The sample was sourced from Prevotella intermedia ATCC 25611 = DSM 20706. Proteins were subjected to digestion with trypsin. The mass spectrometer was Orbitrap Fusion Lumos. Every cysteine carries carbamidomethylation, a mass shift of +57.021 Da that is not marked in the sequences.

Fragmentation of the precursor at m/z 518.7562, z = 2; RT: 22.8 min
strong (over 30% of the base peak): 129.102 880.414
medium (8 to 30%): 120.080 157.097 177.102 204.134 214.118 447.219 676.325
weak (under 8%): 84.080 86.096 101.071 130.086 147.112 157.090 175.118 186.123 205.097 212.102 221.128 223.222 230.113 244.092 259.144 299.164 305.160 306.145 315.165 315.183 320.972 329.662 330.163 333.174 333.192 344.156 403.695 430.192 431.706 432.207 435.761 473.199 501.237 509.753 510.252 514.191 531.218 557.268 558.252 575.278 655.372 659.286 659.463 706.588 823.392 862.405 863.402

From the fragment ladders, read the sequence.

Precursor m/z 518.7562 at 2+ works out to 1035.498 Da neutral mass.

y ions: C-terminus first, starting mass water plus a proton (19.018):
y1 147.112: +128.094 = K
y2 204.134: +57.022 = G
y3 333.174: +129.040 = E
y4 447.219: +114.045 = N
y5 575.278: +128.059 = Q
y6 676.325: +101.047 = T
y7 823.392: +147.067 = F
y8 880.414: +57.022 = G
From the final y ion to the full peptide (MH+): 156.09 = maybe R, or G + V; order not shown

b series, read from the N-terminus, starting from a proton (1.007):
b(n) 157.097: +156.090 = maybe R, or G + V; order not shown
b(n) 214.118: +57.021 = G

Together the steps give {156.090}GFTQNEGK, with each open stretch written as its mass.

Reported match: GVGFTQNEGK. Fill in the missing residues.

- GV: calculated 156.090, observed 156.090
Calculated mass 1035.499 Da; observed 1035.498 Da.

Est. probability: 0.99
Assignments: 84.08 (immonium K-NH3); 101.07 (immonium Q); 120.08 (immonium F); 129.10 (a_2); 130.09 (y_1-NH3); 147.11 (y_1); 157.10 (b_2); 177.10 (int. GF-CO); 186.12 (a_3); 204.13 (y_2); 205.10 (int. GF); 212.10 (int. TQ-H2O); 214.12 (b_3); 230.11 (int. TQ); 244.09 (int. NE); 306.15 (int. GFT); 315.17 (y_3-H2O); 329.66 (y_6-H2O 2+); 333.17 (y_3); 344.16 (int. TQN); 430.19 (y_4-NH3); 431.71 (y_8-H2O 2+); 447.22 (y_4); 473.20 (int. TQNE); 509.75 (precursor-H2O 2+); 557.27 (y_5-H2O); 558.25 (y_5-NH3); 575.28 (y_5); 676.33 (y_6); 823.39 (y_7); 862.41 (y_8-H2O); 880.41 (y_8)